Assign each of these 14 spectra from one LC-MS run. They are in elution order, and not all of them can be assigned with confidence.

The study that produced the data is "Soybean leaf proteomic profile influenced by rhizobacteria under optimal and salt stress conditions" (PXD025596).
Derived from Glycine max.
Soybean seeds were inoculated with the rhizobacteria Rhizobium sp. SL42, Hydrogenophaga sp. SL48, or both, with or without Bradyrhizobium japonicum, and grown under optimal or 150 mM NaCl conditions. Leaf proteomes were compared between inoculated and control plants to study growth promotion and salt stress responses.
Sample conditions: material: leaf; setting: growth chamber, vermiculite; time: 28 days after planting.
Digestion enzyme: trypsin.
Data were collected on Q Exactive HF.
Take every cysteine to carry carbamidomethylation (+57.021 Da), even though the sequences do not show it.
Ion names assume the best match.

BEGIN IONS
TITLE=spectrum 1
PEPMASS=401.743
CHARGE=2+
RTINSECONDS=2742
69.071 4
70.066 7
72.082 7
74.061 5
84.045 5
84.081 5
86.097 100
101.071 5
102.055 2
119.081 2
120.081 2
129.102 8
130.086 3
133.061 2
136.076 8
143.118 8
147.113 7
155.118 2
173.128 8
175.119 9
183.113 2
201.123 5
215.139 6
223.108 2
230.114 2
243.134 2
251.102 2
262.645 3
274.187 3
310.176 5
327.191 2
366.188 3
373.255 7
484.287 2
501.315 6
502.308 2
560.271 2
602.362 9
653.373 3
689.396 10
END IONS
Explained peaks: none made
First choice: no reliable match

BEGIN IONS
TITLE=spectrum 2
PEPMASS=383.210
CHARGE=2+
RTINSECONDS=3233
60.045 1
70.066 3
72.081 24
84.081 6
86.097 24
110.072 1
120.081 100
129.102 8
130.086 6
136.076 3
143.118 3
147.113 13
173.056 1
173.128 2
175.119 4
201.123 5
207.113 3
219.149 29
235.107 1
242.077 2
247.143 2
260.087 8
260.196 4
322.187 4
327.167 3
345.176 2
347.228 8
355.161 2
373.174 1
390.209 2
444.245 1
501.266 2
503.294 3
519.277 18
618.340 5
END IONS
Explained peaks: 147.11 = y(1) | 260.20 = y(2) | 347.23 = y(3) | 519.28 = y(5) | 618.34 = y(6) | 247.14 = b(2) | 129.10 = y(1)-H2O | 130.09 = y(1)-NH3 | 444.25 = y(4)-H2O | 501.27 = y(5)-H2O | 219.15 = a(2) | 173.06 = GD internal | 173.13 = SL-CO internal | 201.12 = SL internal | 242.08 = GDS-H2O internal | 260.09 = GDS internal | 373.17 = GDSL internal | 60.05 = immonium S | 72.08 = immonium V | 84.08 = immonium K-NH3 | 86.10 = immonium L/I | 120.08 = immonium F
First choice: FVGDSLK
Match probability: 85%
Close rivals: something unlisted (15%)

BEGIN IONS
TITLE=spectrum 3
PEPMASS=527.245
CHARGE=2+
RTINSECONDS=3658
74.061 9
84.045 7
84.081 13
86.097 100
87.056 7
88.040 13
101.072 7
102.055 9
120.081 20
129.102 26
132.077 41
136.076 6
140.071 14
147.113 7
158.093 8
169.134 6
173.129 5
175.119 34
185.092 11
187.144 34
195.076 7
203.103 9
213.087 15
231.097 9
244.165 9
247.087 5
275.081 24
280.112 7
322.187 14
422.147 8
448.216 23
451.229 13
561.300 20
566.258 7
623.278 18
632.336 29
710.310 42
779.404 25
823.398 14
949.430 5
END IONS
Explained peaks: 175.12 = y(1) | 322.19 = y(2) | 451.23 = y(3) | 566.26 = y(4) | 623.28 = y(5) | 710.31 = y(6) | 823.40 = y(7) | 231.10 = b(2) | 158.09 = y(1)-NH3 | 213.09 = b(2)-H2O | 102.06 = a(1) | 203.10 = a(2) | 74.06 = immonium T | 84.05 = immonium E-H2O | 86.10 = immonium L/I | 88.04 = immonium D | 120.08 = immonium F
First choice: ETLSGDEFR
Match probability: 90%

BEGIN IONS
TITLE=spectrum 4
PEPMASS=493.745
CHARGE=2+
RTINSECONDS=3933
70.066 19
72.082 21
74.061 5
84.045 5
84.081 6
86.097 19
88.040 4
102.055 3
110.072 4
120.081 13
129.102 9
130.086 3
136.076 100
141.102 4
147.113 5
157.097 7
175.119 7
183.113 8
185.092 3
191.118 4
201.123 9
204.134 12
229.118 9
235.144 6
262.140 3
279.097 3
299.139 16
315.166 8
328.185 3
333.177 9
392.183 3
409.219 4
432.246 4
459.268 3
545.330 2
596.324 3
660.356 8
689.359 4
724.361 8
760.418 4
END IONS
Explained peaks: 147.11 = y(1) | 204.13 = y(2) | 333.18 = y(3) | 432.25 = y(4) | 545.33 = y(5) | 660.36 = y(6) | 129.10 = y(1)-H2O | 130.09 = y(1)-NH3 | 315.17 = y(3)-H2O | 299.14 = a(2) | 201.12 = DL-CO internal | 229.12 = DL internal | 279.10 = YD internal | 328.19 = DLV internal | 392.18 = YDL internal | 72.08 = immonium V | 84.05 = immonium E-H2O | 84.08 = immonium K-NH3 | 86.10 = immonium L/I | 88.04 = immonium D | 102.06 = immonium E | 136.08 = immonium Y
First choice: YYDLVEGK
Match probability: 98%

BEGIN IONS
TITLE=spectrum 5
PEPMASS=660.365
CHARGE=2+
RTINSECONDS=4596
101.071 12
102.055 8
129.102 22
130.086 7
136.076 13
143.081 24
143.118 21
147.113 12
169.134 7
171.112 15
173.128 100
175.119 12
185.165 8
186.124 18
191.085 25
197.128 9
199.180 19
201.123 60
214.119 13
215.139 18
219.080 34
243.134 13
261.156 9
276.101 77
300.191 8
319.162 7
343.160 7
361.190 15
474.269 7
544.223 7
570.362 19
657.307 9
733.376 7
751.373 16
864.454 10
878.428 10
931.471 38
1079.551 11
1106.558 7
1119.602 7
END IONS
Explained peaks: 147.11 = y(1) | 261.16 = y(2) | 570.36 = y(5) | 1119.60 = y(10) | 201.12 = b(2) | 300.19 = b(3) | 129.10 = y(1)-H2O | 130.09 = y(1)-NH3 | 173.13 = a(2) | 102.06 = immonium E | 136.08 = immonium Y
First choice: TVVASYEPVLNK
Match probability: 85%
Close rivals: something unlisted (15%)

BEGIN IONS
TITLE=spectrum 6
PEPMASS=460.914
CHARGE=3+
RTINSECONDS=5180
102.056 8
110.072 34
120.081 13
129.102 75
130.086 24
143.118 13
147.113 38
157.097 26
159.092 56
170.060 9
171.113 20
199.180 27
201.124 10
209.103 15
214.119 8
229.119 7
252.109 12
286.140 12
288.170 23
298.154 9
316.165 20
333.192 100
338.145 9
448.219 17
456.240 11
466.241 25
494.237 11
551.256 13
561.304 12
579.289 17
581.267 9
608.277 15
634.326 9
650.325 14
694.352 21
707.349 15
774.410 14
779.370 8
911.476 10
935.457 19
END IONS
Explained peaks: 147.11 = y(1) | 333.19 = y(2) | 448.22 = y(3) | 561.30 = y(4) | 774.41 = y(6) | 911.48 = y(7) | 456.24 = y(7)++ | 634.33 = y(11)++ | 171.11 = b(2) | 129.10 = y(1)-H2O | 130.09 = y(1)-NH3 | 316.17 = y(2)-NH3 | 143.12 = a(2) | 157.10 = GV internal | 201.12 = VE-CO internal | 209.10 = AH internal | 214.12 = NV internal | 229.12 = VE internal | 252.11 = HN internal | 286.14 = GVE internal | 338.15 = EAH internal | 102.06 = immonium E | 110.07 = immonium H | 159.09 = immonium W
First choice: LGVEAHNVIDWK
Match probability: 99%

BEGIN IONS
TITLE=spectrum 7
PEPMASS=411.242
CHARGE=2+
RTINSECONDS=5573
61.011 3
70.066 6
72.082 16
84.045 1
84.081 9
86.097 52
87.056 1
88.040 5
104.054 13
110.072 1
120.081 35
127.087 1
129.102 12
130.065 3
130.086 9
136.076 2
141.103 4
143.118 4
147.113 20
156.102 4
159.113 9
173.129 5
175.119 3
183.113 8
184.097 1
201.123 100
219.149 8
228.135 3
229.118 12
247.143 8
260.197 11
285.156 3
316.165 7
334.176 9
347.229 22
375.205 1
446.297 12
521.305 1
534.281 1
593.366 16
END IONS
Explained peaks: 147.11 = y(1) | 260.20 = y(2) | 347.23 = y(3) | 446.30 = y(4) | 593.37 = y(5) | 229.12 = b(2) | 129.10 = y(1)-H2O | 130.09 = y(1)-NH3 | 88.04 = a(1) | 201.12 = a(2) | 219.15 = FV-CO internal | 247.14 = FV internal | 316.17 = FVS-H2O internal | 334.18 = FVS internal | 72.08 = immonium V | 84.08 = immonium K-NH3 | 86.10 = immonium L/I | 120.08 = immonium F
First choice: DLFVSLK
Match probability: 90%

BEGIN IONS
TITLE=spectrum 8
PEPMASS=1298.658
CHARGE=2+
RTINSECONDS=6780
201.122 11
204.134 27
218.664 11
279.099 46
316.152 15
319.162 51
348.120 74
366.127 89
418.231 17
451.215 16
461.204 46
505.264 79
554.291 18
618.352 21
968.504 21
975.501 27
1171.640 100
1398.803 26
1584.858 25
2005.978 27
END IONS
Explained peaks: 204.13 = y(2) | 319.16 = y(3) | 418.23 = y(4) | 505.26 = y(5) | 618.35 = y(6) | 975.50 = y(10) | 1171.64 = y(12) | 1398.80 = y(14) | 1584.86 = y(16) | 279.10 = b(2) | 366.13 = b(3) | 348.12 = b(3)-H2O | 461.20 = b(4)-H2O | 201.12 = SI internal | 316.15 = DSI internal | 554.29 = PVGSNV internal
First choice: YDSILGTFDADVKPVGSNVISVDGK
Match probability: 90%

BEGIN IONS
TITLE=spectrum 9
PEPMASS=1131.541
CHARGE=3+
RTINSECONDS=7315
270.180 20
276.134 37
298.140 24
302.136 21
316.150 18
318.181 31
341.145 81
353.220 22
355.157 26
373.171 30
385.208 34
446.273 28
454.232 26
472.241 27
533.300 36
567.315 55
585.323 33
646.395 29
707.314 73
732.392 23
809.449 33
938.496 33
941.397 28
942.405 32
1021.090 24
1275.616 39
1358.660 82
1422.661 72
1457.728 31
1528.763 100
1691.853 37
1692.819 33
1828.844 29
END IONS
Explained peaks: 446.27 = y(4) | 533.30 = y(5) | 646.40 = y(6) | 809.45 = y(7) | 938.50 = y(8) | 1275.62 = y(11) | 1422.66 = y(12) | 270.18 = b(3) | 385.21 = b(4) | 472.24 = b(5) | 585.32 = b(6) | 732.39 = b(7) | 1358.66 = y(12)-CH4SO | 1457.73 = y(13)-CH4SO | 1528.76 = y(14)-CH4SO | 454.23 = b(5)-H2O | 567.32 = b(6)-H2O | 298.14 = DSL-H2O internal | 302.14 = VDS internal | 316.15 = DSL internal | 341.15 = PQD internal
First choice: GLVDSLFQAPQDAGTHYAVM[Oxidation]SSYEYLSTGLR
Match probability: 90%

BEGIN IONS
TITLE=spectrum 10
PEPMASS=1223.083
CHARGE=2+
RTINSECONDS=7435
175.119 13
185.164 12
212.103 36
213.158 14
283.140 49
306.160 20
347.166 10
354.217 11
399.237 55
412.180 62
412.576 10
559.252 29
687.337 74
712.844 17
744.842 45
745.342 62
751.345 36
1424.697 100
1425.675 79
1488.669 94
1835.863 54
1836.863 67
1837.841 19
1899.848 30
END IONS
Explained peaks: 175.12 = y(1) | 347.17 = y(3) | 751.35 = y(7) | 1488.67 = y(13) | 744.84 = y(13)++ | 1899.85 = y(17) | 213.16 = b(2) | 399.24 = b(3) | 687.34 = y(7)-CH4SO | 712.84 = y(13)-CH4SO++ | 185.16 = a(2) | 283.14 = PNA internal | 412.18 = PNAE internal | 745.34 = y(13)++ isotope
First choice: LVWFPNAEPPEWLDGSM[Oxidation]IGDR
Match probability: 90%

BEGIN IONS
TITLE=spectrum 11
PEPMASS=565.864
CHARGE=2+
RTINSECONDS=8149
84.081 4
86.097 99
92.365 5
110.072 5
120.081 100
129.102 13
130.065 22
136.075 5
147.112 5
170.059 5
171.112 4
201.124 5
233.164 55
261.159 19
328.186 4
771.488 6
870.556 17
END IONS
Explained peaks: 147.11 = y(1) | 771.49 = y(7) | 870.56 = y(8) | 261.16 = b(2) | 129.10 = y(1)-H2O | 233.16 = a(2) | 171.11 = LG internal | 328.19 = LVD internal | 84.08 = immonium K-NH3 | 86.10 = immonium L/I | 120.08 = immonium F
First choice: FLVDILLGLK
Match probability: 65%
Close rivals: something unlisted (35%)

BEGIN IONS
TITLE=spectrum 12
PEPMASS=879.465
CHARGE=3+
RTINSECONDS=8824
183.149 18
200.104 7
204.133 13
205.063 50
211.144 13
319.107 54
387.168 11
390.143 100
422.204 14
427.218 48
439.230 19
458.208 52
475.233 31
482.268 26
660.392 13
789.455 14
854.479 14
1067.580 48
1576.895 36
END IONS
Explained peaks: 204.13 = y(2) | 660.39 = y(6) | 1576.90 = y(15) | 854.48 = y(16)++ | 1067.58 = y(20)++ | 205.06 = b(2) | 319.11 = b(3) | 390.14 = b(4) | 439.23 = b(5)-CH4SO | 183.15 = LP-CO internal | 211.14 = LP internal | 427.22 = PLTD internal
First choice: M[Oxidation]GNALPLTDMPLGTAIHNIEITLGK
Match probability: 90%

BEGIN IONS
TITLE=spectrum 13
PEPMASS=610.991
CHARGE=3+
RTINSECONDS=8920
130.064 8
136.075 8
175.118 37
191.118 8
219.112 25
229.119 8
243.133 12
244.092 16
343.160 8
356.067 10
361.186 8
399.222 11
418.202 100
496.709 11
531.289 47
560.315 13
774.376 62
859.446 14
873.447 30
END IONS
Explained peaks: 175.12 = y(1) | 361.19 = y(3) | 418.20 = y(4) | 531.29 = y(5) | 774.38 = y(7) | 873.45 = y(8) | 219.11 = b(2) | 560.32 = b(5) | 859.45 = b(8) | 191.12 = a(2) | 229.12 = EV internal | 243.13 = LE internal | 244.09 = NE internal | 343.16 = VNE internal | 399.22 = VVEA internal
First choice: FALEVVEAVVNEIGADR
Match probability: 99%

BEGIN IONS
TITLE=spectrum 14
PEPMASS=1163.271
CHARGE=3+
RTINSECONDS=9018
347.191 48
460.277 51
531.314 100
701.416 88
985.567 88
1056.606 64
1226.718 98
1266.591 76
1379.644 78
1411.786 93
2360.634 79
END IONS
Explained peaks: 347.19 = y(3) | 460.28 = y(4) | 531.31 = y(5) | 701.42 = y(7) | 985.57 = y(10) | 1056.61 = y(11) | 1226.72 = y(13) | 1411.79 = y(15) | 1266.59 = b(12) | 1379.64 = b(13)
First choice: TPGHPENFETVGIEVTTGPLGQGIANAVGLALAEK
Match probability: 60%
Close rivals: TPGHPENFETLGVEVTTGPLGQGIANAVGLALAEK (30%)
The fragments do not clearly separate these candidates.